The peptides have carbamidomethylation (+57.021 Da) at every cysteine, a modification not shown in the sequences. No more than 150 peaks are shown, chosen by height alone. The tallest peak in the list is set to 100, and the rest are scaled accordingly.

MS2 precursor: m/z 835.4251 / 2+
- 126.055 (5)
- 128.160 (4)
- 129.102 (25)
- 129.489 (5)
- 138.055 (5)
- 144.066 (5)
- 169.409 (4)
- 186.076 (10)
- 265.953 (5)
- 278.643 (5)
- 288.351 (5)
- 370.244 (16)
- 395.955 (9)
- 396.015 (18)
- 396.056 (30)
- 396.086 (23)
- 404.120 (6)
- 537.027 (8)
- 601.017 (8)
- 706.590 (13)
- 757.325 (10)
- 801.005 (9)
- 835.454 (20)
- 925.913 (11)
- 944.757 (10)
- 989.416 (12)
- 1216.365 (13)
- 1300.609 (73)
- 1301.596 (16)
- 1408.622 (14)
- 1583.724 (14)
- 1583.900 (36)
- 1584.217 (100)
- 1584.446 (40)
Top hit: KQIPTLDSASSEHEK
Assignment confidence: toss-up, 60%
Other possibilities: none found
Precursor neutral mass: 1668.836 Da
Explained peaks: 129.102 y1-H2O | 370.244 b3 | 989.416 y9 | 1300.609 y12

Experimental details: Organism of origin: Schistosoma mansoni. Proteins were digested with trypsin.